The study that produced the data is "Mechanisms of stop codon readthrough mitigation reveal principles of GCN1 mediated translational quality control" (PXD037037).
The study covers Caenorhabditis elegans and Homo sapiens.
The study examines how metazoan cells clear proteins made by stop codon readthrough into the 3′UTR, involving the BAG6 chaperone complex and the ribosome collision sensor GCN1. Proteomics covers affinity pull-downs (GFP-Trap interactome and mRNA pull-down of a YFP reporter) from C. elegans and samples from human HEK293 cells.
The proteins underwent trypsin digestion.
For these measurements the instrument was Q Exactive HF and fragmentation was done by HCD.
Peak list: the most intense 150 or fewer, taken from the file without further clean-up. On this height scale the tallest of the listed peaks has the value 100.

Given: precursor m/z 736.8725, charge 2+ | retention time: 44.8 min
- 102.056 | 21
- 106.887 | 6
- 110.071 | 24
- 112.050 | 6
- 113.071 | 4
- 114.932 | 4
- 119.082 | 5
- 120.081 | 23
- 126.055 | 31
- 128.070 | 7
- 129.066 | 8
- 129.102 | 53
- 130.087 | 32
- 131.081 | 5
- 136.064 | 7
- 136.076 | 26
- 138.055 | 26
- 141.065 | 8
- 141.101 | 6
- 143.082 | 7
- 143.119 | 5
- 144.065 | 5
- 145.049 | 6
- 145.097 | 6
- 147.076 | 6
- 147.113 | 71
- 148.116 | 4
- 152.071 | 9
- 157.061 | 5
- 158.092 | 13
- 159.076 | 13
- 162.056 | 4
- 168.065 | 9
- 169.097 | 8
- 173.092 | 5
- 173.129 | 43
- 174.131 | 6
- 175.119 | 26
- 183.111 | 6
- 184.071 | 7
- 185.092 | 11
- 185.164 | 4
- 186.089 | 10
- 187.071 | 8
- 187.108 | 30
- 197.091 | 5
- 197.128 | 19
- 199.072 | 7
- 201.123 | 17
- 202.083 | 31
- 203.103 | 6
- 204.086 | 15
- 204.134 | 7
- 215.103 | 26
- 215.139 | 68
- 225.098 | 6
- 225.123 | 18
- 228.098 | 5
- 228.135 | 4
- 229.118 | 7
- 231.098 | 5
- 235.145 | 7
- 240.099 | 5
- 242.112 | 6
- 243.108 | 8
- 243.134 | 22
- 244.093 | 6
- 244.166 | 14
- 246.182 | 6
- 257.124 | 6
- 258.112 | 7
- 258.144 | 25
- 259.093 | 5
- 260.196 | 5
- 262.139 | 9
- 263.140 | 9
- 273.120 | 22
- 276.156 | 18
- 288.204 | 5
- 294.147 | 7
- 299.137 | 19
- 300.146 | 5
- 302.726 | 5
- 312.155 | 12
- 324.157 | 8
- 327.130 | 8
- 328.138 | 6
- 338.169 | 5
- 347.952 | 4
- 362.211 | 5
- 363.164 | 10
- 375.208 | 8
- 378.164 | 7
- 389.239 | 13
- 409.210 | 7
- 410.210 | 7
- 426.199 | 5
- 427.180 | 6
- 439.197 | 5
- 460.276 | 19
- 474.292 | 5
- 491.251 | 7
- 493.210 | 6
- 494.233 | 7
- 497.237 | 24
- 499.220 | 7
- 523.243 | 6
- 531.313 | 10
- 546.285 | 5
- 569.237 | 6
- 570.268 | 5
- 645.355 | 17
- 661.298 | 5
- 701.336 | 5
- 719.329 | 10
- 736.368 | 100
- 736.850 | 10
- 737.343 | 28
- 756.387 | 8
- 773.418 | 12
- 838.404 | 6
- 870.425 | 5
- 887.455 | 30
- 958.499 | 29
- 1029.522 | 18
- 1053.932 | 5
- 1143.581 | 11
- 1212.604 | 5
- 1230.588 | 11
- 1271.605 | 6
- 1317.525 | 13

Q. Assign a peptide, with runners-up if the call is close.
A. ELSNAANQNAALEK (secure, 99%)

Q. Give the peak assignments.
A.
147.11: y1
276.16: y2
389.24: y3
460.28: y4
531.31: y5
645.36: y6
773.42: y7
887.46: y8
958.50: y9
1029.52: y10
1143.58: y11
1230.59: y12
243.13: b2
129.10: y1-H2O
130.09: y1-NH3
258.14: y2-H2O
756.39: y7-NH3
870.43: y8-NH3
1212.60: y12-H2O
225.12: b2-H2O
312.16: b3-H2O
426.20: b4-H2O
427.18: b4-NH3
497.24: b5-H2O
102.06: a1
215.14: a2
257.12: int NAA
273.12: int SNA
148.12: y1 M+1

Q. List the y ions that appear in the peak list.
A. y1, y2, y3, y4, y5, y6, y7, y8, y9, y10, y11 and y12.

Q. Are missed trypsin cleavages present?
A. No missed sites.

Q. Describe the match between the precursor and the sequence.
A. Calculated m/z 736.8706 implies an error of +2.6 ppm.